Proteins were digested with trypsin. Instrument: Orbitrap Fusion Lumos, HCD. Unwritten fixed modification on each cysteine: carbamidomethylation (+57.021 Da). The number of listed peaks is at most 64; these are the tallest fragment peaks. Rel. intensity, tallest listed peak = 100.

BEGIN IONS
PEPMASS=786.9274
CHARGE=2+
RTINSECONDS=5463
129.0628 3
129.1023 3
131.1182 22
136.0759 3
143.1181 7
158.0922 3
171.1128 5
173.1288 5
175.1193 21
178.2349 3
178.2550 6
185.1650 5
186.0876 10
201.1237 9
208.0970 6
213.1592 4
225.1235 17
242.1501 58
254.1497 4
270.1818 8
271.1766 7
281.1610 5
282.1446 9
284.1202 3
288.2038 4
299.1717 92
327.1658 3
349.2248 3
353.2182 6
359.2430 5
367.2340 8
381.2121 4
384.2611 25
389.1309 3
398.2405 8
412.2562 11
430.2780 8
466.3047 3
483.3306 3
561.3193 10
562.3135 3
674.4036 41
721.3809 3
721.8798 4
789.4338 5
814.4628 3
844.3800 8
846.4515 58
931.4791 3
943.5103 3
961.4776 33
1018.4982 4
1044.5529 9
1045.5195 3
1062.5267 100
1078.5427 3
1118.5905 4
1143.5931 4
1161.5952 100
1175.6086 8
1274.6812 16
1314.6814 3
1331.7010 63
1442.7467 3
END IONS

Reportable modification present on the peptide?
No.

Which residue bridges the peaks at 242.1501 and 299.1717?
The difference is 57.0216, which corresponds to glycine (G), residue mass 57.0215.

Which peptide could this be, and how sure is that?
LQGIVTDGDIMAAIR
Confidence in the match: 99%

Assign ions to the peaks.
143.12 = int(GI-28), 158.09 = y1-17, 171.11 = int(GI), 173.13 = int(VT-28), 175.12 = y1, 185.17 = int(IV-28), 186.09 = int(QG), 201.12 = int(VT), 213.16 = int(IV), 225.12 = b2-17, 242.15 = b2, 270.18 = int(GIV), 271.18 = a3, 281.16 = b3-18, 282.14 = b3-17, 288.20 = y2, 299.17 = b3, 359.24 = y3, 384.26 = a4, 389.13 = int(TDGD), 398.24 = int(QGIV), 412.26 = b4, 430.28 = y4, 561.32 = y5, 674.40 = y6, 721.38 = y14-18^2+, 721.88 = y14-18^2+ isotope, 789.43 = y7, 846.45 = y8, 961.48 = y9, 1062.53 = y10, 1161.60 = y11, 1274.68 = y12, 1314.68 = y13-17, 1331.70 = y13

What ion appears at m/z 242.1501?
You are looking at b2 at m/z 242.1501, which corresponds to the first 2 residues (LQ), charge 1+.